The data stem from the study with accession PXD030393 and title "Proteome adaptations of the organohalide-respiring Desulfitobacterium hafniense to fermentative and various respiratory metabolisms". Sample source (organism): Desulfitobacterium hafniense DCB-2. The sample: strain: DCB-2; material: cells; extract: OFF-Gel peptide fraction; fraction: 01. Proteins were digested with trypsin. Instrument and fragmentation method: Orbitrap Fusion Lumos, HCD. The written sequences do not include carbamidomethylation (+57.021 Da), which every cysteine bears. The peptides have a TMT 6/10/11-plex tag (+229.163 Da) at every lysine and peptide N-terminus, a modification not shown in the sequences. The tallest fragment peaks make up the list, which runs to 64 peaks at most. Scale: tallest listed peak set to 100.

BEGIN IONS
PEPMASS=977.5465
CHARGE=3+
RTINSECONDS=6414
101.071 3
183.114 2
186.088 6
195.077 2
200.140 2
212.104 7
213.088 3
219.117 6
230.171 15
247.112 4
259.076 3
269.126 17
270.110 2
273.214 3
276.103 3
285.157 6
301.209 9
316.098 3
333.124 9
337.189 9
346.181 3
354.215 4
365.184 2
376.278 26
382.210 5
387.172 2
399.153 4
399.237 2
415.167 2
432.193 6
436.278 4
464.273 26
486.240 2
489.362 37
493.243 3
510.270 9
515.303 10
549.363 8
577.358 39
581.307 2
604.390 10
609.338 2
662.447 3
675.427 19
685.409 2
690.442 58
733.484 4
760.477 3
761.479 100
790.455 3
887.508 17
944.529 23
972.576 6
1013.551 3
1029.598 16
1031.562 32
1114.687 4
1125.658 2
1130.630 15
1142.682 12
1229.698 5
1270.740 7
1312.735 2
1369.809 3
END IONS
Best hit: AYILAPNGLQVGQM[Oxidation]VVSGPDADIK [0.99]
Modified residues: oxidation on M14
Chemical formula: C125[13C]8H218N30[15N]2O39S
Intensity explained: 92%
Cleavages seen: 20 of 23
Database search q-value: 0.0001
Species: Desulfitobacterium hafniense
Order not fixed by the main ion series: P6-N7, G12-M14
Peak annotations: 761.48 -> b5 | 690.44 -> b4 | 577.36 -> b3 | 489.36 -> y2 | 1031.56 -> y8 | 376.28 -> y1 | 464.27 -> b2 | 944.53 -> y7 | 675.43 -> y4 | 887.51 -> y6 | 269.13 -> internal PNG | 1029.60 -> b8 | 230.17 -> cleaved tag | 1130.63 -> y9 | 1142.68 -> b9 | 604.39 -> y3 | 301.21 -> b1 | 333.12 -> internal GQM[Oxidation] | 510.27 -> internal PNGLQ | 549.36 -> a3 | 1270.74 -> b10 | 212.10 -> internal PN | 285.16 -> internal NGL | 219.12 -> internal M[Oxidation]V-CO | 186.09 -> internal GQ | 972.58 -> b7 | 432.19 -> internal VGQM[Oxidation] | 382.21 -> internal PNGL | 1229.70 -> y10 | 733.48 -> a5 | 1114.69 -> a9 | 399.15 -> internal PDAD | 436.28 -> a2 | 247.11 -> internal M[Oxidation]V | 662.45 -> a4 | 790.46 -> y5 | 101.07 -> imm. Q | 1013.55 -> y8-H2O | 1369.81 -> b11 | 346.18 -> internal M[Oxidation]VV | 273.21 -> a1 | 276.10 -> internal QM[Oxidation] | 213.09 -> internal PD | 1312.74 -> y11-CH4SO | 609.34 -> internal PNGLQV | 270.11 -> internal GPD | 1125.66 -> b9-NH3